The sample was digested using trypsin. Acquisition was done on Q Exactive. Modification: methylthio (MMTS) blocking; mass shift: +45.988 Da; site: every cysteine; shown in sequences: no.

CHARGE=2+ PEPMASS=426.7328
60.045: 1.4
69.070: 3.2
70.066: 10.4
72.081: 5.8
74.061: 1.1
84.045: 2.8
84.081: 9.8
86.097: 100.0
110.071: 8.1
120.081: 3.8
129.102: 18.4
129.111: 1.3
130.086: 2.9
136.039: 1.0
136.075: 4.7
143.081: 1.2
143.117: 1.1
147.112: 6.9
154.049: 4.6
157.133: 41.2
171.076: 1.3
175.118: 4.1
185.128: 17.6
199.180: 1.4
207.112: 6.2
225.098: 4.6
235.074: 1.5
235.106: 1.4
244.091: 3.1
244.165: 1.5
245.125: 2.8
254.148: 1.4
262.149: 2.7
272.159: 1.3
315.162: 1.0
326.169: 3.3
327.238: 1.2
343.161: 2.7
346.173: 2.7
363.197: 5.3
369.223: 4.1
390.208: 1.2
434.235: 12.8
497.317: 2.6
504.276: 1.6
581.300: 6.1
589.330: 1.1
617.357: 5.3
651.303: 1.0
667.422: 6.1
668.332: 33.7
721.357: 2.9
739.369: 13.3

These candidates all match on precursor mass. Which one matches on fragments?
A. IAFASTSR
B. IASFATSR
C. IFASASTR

The answer is B. Match counts for b and y ions: 6 for A, 9 for B and 4 for C.

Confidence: 99%
Marked peaks:
- 60.045: imm(S)
- 74.061: imm(T)
- 86.097: imm(L/I)
- 120.081: imm(F)
- 157.133: a(2)
- 175.118: y(1)
- 185.128: b(2)
- 207.112: int. SF-28
- 235.106: int. SF
- 244.165: a(3)
- 245.125: y(2)-17
- 254.148: b(3)-18
- 262.149: y(2)
- 272.159: b(3)
- 346.173: y(3)-17
- 363.197: y(3)
- 434.235: y(4)
- 581.300: y(5)
- 651.303: y(6)-17
- 668.332: y(6)
- 721.357: y(7)-18
- 739.369: y(7)